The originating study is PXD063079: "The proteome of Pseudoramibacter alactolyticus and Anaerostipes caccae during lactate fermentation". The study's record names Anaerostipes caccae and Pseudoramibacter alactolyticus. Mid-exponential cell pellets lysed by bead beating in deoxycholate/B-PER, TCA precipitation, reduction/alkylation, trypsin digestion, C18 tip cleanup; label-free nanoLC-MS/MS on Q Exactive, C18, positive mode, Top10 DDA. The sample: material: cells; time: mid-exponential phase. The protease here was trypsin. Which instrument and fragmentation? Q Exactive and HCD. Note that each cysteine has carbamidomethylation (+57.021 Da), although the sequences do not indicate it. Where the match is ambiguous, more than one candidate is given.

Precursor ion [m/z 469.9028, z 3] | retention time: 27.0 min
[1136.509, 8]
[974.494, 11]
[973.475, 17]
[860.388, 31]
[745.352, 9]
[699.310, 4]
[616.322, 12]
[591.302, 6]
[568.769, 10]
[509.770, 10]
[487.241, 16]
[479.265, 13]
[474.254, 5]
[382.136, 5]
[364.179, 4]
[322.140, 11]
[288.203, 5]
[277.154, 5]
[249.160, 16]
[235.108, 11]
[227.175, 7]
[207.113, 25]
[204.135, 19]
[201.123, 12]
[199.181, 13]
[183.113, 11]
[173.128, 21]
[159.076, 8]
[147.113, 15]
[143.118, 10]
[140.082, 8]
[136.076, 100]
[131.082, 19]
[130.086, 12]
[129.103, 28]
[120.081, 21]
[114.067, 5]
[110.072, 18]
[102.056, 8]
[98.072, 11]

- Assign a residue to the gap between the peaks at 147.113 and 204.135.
  The residue mass of glycine (G) is 57.021, which matches the gap of 57.022.

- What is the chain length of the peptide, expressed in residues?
  The peptide has 13 residues.

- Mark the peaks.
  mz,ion
102.056,immonium E
110.072,immonium H
120.081,immonium F
129.103,y1-H2O
130.086,y1-NH3
131.082,int. SA-CO
136.076,immonium Y
147.113,y1
159.076,int. SA
173.128,a2
183.113,b2-H2O
201.123,b2
204.135,y2
207.113,int. AY-CO
235.108,int. AY
249.160,int. YL-CO
277.154,int. YL
322.140,int. SAY
364.179,y7-H2O++
382.136,int. DEH
479.265,y5
487.241,y9++
568.769,y10++
616.322,y6
860.388,y8
973.475,y9

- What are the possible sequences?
  ISAYLDEHGFAGK, 0.99